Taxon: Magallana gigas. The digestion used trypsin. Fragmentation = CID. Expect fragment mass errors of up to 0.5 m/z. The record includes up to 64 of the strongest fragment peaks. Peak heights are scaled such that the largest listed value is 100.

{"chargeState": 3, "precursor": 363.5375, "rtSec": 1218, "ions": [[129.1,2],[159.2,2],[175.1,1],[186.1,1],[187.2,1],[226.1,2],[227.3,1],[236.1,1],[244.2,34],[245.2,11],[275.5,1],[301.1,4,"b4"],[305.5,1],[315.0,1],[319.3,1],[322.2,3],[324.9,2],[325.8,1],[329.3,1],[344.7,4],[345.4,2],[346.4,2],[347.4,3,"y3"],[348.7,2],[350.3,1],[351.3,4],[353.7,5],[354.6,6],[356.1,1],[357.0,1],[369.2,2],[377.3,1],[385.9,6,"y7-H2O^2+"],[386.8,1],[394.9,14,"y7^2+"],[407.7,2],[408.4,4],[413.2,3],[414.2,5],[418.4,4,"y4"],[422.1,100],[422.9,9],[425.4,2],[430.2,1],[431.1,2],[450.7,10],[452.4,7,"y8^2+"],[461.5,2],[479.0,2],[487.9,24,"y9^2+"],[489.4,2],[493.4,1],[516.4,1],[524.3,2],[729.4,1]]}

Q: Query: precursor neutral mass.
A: 1087.591 Da, the result of (m/z minus 1.00728) times 3.

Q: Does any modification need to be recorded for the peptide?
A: No modifications to list.

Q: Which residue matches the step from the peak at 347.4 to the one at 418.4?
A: Peak-to-peak difference 71.0; matches alanine (A), residue mass 71.0.

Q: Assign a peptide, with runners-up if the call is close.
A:
- GGADEKIASLK [confident]